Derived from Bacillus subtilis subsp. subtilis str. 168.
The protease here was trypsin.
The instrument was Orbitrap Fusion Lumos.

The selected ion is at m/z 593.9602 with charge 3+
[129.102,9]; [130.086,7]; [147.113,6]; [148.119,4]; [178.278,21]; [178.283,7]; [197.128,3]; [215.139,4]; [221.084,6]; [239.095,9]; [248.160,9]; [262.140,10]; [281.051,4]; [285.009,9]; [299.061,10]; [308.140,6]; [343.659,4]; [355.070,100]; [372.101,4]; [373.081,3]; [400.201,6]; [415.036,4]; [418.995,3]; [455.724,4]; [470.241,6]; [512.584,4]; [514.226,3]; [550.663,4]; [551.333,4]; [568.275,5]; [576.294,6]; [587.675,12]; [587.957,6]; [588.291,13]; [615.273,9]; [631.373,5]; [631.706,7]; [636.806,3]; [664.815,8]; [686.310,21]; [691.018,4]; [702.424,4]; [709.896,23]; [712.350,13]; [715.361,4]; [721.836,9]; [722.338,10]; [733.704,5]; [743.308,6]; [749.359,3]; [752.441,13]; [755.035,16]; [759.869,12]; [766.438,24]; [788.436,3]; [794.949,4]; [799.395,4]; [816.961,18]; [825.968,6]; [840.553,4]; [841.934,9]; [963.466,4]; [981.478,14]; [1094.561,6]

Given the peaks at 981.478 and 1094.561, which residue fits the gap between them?
The interval measures 113.083 and matches leucine or isoleucine (L/I), residue mass 113.084.

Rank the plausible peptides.
(-17.03)-QLLNGHYTAIATHDDK - 0.99

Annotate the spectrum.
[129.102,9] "y1-H2O"; [130.086,7] "y1-NH3"; [147.113,6] "y1"; [148.119,4] "unknown"; [178.278,21] "unknown"; [178.283,7] "unknown"; [197.128,3] "a2"; [215.139,4] "unknown"; [221.084,6] "unknown"; [239.095,9] "unknown"; [248.160,9] "unknown"; [262.140,10] "y2"; [281.051,4] "unknown"; [285.009,9] "unknown"; [299.061,10] "unknown"; [308.140,6] "y5++"; [343.659,4] "y6++"; [355.070,100] "unknown"; [372.101,4] "unknown"; [373.081,3] "unknown"; [400.201,6] "y7++"; [415.036,4] "unknown"; [418.995,3] "unknown"; [455.724,4] "b8++"; [470.241,6] "unknown"; [512.584,4] "unknown"; [514.226,3] "y4"; [550.663,4] "unknown"; [551.333,4] "unknown"; [568.275,5] "unknown"; [576.294,6] "unknown"; [587.675,12] "unknown"; [587.957,6] "prec-H2O+++"; [588.291,13] "prec-H2O+++ 13C"; [615.273,9] "y5"; [631.373,5] "unknown"; [631.706,7] "unknown"; [636.806,3] "unknown"; [664.815,8] "y12++"; [686.310,21] "y6"; [691.018,4] "unknown"; [702.424,4] "unknown"; [709.896,23] "unknown"; [712.350,13] "unknown"; [715.361,4] "unknown"; [721.836,9] "y13++"; [722.338,10] "y13++ 13C"; [733.704,5] "unknown"; [743.308,6] "unknown"; [749.359,3] "unknown"; [752.441,13] "unknown"; [755.035,16] "unknown"; [759.869,12] "b14++"; [766.438,24] "unknown"; [788.436,3] "unknown"; [794.949,4] "unknown"; [799.395,4] "y7"; [816.961,18] "unknown"; [825.968,6] "unknown"; [840.553,4] "unknown"; [841.934,9] "unknown"; [963.466,4] "b9-H2O"; [981.478,14] "b9"; [1094.561,6] "b10"